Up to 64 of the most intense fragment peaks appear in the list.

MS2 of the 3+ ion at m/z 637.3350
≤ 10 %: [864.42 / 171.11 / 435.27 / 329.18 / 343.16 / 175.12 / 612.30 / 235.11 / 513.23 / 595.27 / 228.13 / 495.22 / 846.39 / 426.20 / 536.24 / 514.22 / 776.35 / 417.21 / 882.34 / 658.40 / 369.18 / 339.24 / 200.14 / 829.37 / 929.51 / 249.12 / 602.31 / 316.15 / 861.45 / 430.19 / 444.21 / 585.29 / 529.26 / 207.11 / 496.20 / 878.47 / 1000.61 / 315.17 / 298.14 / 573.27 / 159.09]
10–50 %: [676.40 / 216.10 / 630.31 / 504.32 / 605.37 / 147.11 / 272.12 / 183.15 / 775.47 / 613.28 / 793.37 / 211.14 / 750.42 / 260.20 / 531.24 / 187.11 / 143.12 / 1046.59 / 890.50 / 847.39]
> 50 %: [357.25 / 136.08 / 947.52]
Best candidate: TNLSDVYAVGDVATFPLK, almost certain
Chemical formula: C87H136N20O28 | Calculated monoisotopic mass: 1908.9833 Da | Share of listed intensity explained: 84% | Backbone bonds with an ion: 15 of 17 | Measured neutral mass: 1908.983 Da
Ions assigned:
- Imm-Y, 136.08
- internal AV-CO, 143.12
- y(1), 147.11
- internal AV, 171.11
- internal PL-CO, 183.15
- internal NL-CO, 200.14
- internal YA-CO, 207.11
- internal PL, 211.14
- b(2), 216.10
- internal NL, 228.13
- internal YA, 235.11
- internal TF, 249.12
- y(2), 260.20
- internal VGD, 272.12
- internal LSD-H2O, 298.14
- internal NLS, 315.17
- internal LSD, 316.15
- b(3), 329.18
- y(3)-H2O, 339.24
- internal AVGD, 343.16
- y(3), 357.25
- internal ATFP, 417.21
- internal NLSD, 430.19
- y(4), 504.32
- b(5)-H2O, 513.23
- b(5), 531.24
- a(6), 602.31
- y(5), 605.37
- b(6)-H2O, 612.30
- b(6)-NH3, 613.28
- b(6), 630.31
- y(6)-H2O, 658.40
- y(6), 676.40
- y(7), 775.47
- b(7)-NH3, 776.35
- b(7), 793.37
- b(8)-H2O, 846.39
- b(8)-NH3, 847.39
- b(8), 864.42
- y(8), 890.50
- y(9)-H2O, 929.51
- y(9), 947.52
- y(10), 1046.59
Looks chimeric with: DHTHFDEFQISDFLR/3 at m/z 636.30, with y(1) 175.12, y(3) 435.27, y(6) 750.42, y(7) 878.47, b(7) 882.34

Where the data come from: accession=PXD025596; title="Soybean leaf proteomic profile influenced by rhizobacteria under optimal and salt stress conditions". Organism: Glycine max. Conditions of this sample: material: leaf; setting: growth chamber, vermiculite; time: 28 days after planting. The protease here was trypsin. Data were collected on Q Exactive HF.